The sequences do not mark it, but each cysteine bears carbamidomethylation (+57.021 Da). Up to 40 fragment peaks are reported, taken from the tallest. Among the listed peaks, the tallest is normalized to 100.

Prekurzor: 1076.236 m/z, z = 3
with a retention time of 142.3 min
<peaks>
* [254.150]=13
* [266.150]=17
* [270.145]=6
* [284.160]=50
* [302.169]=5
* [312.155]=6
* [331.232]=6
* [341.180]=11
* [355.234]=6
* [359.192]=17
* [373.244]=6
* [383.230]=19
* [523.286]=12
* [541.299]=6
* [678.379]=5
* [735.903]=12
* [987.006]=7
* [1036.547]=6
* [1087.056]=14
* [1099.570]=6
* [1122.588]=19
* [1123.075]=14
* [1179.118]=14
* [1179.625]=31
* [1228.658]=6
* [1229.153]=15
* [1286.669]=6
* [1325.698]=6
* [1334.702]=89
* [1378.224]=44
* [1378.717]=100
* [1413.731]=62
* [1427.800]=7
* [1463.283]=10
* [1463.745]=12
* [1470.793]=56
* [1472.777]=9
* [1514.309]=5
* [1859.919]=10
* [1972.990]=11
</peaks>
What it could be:
#1 LSTVASPDVLATVLEEMPPFPERESSILAK (prob. 0.90)
Theoretical neutral mass: 3225.6843 Da
Protein: AP-2 complex subunit alpha (NEMVEDRAFT_v1g236331, A7RH33)
Organism: Nematostella vectensis
Observed mass: 3225.686 Da
Fragment assignments:
- b(3)-H2O, 284.160
- b(3), 302.169
- int. PDV, 312.155
- y(3), 331.232
- int. STVA, 359.192
- b(4)-H2O, 383.230
- b(6)-H2O, 541.299
- y(12)-H2O++, 678.379
- y(13)++, 735.903
- y(17)++, 987.006
- y(18)++, 1036.547
- y(19)++, 1087.056
- y(20)++, 1122.588
- y(21)++, 1179.118
- y(21)++ iso1, 1179.625
- y(22)++, 1228.658
- y(22)++ iso1, 1229.153
- y(24)-H2O++, 1325.698
- y(24)++, 1334.702
- y(25)++, 1378.224
- y(25)++ iso1, 1378.717
- y(26)++, 1413.731
- y(27)++, 1463.283
- y(13), 1470.793
- y(16), 1859.919
- y(17), 1972.990

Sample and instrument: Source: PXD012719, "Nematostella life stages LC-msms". The sample analysed here came from Nematostella vectensis. Digested with trypsin. Acquired on Q Exactive with HCD.